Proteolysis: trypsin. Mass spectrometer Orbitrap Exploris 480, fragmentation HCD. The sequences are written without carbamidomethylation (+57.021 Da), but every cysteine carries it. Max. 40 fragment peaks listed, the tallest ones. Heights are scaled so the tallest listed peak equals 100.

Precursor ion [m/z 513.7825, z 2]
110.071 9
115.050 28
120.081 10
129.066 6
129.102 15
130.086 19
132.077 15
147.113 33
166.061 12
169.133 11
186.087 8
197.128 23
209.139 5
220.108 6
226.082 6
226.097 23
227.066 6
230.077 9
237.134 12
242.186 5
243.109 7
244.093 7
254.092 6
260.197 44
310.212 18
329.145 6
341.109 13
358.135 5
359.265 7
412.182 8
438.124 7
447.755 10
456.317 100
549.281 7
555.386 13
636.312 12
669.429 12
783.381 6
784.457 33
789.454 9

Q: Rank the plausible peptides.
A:
1. GGQDNVPVLK [0.99]

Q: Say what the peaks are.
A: {"b(2)": 115.050, "y(1)-H2O": 129.102, "y(1)-NH3": 130.086, "y(1)": 147.113, "VP-CO internal": 169.133, "GQ internal": 186.087, "VP internal": 197.128, "b(3)-NH3": 226.082, "DN internal": 230.077, "y(2)-H2O": 242.186, "b(3)": 243.109, "QD internal": 244.093, "y(2)": 260.197, "PVL internal": 310.212, "DNV internal": 329.145, "b(4)-NH3": 341.109, "b(4)": 358.135, "y(3)": 359.265, "y(8)-H2O^2+": 447.755, "y(4)": 456.317, "y(5)": 555.386, "y(6)": 669.429, "y(7)": 784.457}

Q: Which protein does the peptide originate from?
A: Sodium/potassium-transporting ATPase subunit alpha (ATP1A3, F1MR06), residues 439 to 448.